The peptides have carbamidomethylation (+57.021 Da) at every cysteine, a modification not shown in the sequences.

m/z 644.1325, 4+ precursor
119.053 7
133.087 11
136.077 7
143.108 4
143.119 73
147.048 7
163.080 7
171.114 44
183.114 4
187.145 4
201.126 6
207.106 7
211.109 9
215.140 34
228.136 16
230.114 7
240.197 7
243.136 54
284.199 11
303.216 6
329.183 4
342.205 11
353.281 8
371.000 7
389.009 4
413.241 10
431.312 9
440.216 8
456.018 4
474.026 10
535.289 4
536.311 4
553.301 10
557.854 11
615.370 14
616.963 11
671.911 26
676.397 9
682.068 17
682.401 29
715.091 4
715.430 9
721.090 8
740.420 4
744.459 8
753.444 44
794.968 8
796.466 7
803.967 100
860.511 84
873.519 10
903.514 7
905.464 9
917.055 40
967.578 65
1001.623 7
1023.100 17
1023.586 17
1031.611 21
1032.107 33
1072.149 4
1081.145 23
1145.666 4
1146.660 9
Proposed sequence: AVIEVQTLITYIDLKEALEKRK
How sure: very strong
Modifications: none
Formula: C117H201N29O35
Monoisotopic mass: 2572.4840 Da
Mass error: +6.6 ppm
Share of listed intensity explained: 75%
Backbone bonds with an ion: 15 of 21
Source protein: BAG family molecular chaperone regulator 5 (BAG5, Q9UL15)
Protein positions: 335-356
Organism: Homo sapiens
Measured neutral mass: 2572.501 Da
Interpreted peaks:
136.08  Imm-Y
143.12  a2
171.11  b2
187.15  int TL-28
215.14  int TL
228.14  int VQ
230.11  int QT
243.14  int IE
284.20  b3
303.22  y2
329.18  int VQT
342.21  int VIE
413.24  b4
431.31  y3
536.31  y13^3
557.85  y9^2
615.37  y10^2
671.91  y11^2
721.09  y18^3
753.44  y12^2
794.97  y13-18^2
803.97  y13^2
860.51  y14^2
873.52  y7
917.06  y15^2
967.58  b9
1001.62  y8
1023.10  y17-17^2
1031.61  y17^2
1032.11  y17^2 13C
1072.15  y18-18^2
1081.15  y18^2
1145.67  y19^2

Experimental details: The material is from Homo sapiens. The peptides come from proteins digested with trypsin. Fragmented using HCD.